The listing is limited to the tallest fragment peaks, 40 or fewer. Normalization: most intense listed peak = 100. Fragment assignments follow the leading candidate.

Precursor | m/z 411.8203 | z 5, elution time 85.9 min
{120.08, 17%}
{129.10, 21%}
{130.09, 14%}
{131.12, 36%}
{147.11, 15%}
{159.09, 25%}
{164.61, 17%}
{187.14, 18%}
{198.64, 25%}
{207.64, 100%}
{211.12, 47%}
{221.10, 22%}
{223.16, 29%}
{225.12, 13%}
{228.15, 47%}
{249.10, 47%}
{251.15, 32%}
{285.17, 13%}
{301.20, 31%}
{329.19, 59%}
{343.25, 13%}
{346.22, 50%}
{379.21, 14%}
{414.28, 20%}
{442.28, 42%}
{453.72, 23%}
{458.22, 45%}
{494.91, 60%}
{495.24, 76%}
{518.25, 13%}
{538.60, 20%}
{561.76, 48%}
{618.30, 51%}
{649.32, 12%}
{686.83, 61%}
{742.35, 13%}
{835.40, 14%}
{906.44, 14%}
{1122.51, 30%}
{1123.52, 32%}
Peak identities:
y1-H2O: 129.10
y1-NH3: 130.09
y1: 147.11
imm. W: 159.09
b2-NH3: 211.12
internal HL-CO: 223.16
b2: 228.15
internal HL: 251.15
a3: 301.20
b3: 329.19
internal LQH: 379.21
a4: 414.28
b4: 442.28
y6++: 453.72
y10+++: 458.22
y7++: 518.25
y12+++: 538.60
y8++: 561.76
y9++: 618.30
y4: 649.32
y10++: 686.83
y11-NH3++: 742.35
y5: 835.40
y6: 906.44
y8: 1122.51
y8 iso1: 1123.52
Interpretation: ARTILQHLSEAWRC(+57.02)WK
How sure: 0.99
Modifications: carbamidomethylation on C14; Elemental formula: C92H143N29O23S; Calculated mass: 2054.0632 Da; Precursor error: +0.9 ppm; Cleavages seen: 11 of 15; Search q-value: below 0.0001; Source protein: Pre-mRNA-processing-splicing factor 8 (LOC113502029, A0A7E5WFK0); Species: Trichoplusia ni

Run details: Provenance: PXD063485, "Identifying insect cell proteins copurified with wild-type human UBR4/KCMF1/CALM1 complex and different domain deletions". Origin (species): Trichoplusia ni. Sample conditions: strain: High Five cells; material: purified recombinant human UBR4/KCMF1/CALM1 complex with copurified insect proteins; extract: HisTrap affinity and size-exclusion purification. The protease used was trypsin. For these measurements the instrument was Orbitrap Exploris 480 and fragmentation was done by HCD.